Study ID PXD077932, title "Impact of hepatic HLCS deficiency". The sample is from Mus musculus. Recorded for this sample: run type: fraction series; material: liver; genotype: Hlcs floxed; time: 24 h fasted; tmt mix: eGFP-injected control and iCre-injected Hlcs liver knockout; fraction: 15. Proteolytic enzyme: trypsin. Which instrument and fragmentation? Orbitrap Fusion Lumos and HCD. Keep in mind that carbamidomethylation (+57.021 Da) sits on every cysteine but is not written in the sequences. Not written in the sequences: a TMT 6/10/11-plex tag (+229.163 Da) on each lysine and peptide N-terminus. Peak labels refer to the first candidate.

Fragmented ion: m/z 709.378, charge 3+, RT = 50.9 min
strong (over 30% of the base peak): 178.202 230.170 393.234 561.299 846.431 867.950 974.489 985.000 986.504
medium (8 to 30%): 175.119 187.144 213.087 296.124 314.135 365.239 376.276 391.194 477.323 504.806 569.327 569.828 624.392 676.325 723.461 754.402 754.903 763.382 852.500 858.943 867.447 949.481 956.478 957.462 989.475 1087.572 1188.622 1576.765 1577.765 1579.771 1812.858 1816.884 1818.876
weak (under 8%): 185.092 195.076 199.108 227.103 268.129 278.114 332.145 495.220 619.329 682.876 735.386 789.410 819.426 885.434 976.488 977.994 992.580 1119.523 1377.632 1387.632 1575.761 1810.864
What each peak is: {"376.276": "y1+", "477.323": "y2+", "624.392": "y3+", "723.461": "y4+", "852.500": "y5+", "504.806": "y6++", "569.327": "y7++", "754.402": "y11++", "867.447": "y13++", "393.234": "b1+", "619.329": "b3+", "763.382": "b5+", "989.475": "b7+", "858.943": "y13-NH3++", "365.239": "a1+", "735.386": "a5+", "296.124": "internal SPE-H2O", "314.135": "internal SPE", "230.170": "whole tag"}
Potential peptides:
  YPEGSPEEREVFTK, high
Mods: only the fixed ones; Elemental formula: C90[13C]8H150N20[15N]2O30; Theoretical neutral mass: 2125.1097 Da; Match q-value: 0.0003; Protein: Protein-glutamine gamma-glutamyltransferase 2 (Tgm2, P21981); Protein's organism: Mus musculus; Observed mass: 2125.112 Da